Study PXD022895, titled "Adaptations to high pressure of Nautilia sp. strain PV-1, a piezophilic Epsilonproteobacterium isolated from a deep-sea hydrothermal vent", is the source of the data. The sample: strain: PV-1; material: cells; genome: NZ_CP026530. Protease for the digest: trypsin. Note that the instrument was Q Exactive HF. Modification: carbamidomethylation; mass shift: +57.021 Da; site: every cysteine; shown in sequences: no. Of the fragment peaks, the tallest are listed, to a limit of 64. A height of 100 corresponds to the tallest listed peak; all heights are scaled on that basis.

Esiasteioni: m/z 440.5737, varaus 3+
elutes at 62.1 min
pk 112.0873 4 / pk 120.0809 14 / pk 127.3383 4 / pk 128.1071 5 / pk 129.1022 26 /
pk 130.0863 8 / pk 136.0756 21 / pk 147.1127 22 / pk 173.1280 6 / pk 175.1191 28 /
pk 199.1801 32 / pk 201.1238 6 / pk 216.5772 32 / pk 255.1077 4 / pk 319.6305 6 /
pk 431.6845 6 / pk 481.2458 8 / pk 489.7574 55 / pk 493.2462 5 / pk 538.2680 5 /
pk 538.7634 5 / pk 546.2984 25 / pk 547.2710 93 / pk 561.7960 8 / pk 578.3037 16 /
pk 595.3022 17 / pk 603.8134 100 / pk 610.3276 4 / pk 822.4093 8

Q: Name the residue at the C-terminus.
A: Arginine (R)

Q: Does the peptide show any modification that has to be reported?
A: No, there is none to report.

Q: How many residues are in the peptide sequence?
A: Peptide length = 11 residues.

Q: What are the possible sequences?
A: IIDRFESNGLR, 99%

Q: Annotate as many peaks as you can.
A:
* 603.8134 = y10^2
* 547.2710 = y9^2
* 489.7574 = y8^2
* 199.1801 = a2
* 175.1191 = y1
* 546.2984 = y5
* 595.3022 = y10-NH3^2
* 120.0809 = immonium F
* 822.4093 = y7
* 481.2458 = y8-NH3^2
* 538.7634 = y9-NH3^2
* 538.2680 = y9-H2O^2
* 112.0873 = immonium R-NH3

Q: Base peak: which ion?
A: The peak at m/z 603.8134 belongs to y10^2, i.e. the last 10 residues (IDRFESNGLR), charge 2+.

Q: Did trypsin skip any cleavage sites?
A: 1, on the C-terminal side of R4.